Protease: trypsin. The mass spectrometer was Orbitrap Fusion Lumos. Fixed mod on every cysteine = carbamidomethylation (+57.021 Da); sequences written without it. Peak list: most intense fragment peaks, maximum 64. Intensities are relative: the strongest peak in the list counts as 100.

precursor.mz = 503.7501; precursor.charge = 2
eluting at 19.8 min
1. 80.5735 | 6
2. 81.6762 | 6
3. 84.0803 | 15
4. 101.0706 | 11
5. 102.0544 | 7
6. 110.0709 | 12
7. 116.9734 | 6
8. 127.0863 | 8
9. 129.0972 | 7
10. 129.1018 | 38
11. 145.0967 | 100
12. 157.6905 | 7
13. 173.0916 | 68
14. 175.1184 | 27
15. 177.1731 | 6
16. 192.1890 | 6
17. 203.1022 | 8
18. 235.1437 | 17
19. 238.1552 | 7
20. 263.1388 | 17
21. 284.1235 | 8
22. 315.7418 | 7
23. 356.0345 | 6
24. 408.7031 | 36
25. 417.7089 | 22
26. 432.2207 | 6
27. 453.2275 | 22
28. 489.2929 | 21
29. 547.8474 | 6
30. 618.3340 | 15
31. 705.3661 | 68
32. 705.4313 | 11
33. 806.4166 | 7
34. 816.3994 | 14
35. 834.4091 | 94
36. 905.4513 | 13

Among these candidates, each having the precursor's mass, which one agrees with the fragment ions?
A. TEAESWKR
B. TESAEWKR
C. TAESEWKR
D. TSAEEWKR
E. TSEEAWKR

C - TAESEWKR.

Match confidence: near certain
Peaks accounted for:
- imm. K-NH3, 84.0803
- imm. E, 102.0544
- a2, 145.0967
- b2, 173.0916
- y1, 175.1184
- b3-H2O, 284.1235
- y6-H2O^2, 408.7031
- y6^2, 417.7089
- y7^2, 453.2275
- y3, 489.2929
- y4, 618.3340
- y5, 705.3661
- y6-H2O, 816.3994
- y6, 834.4091
- y7, 905.4513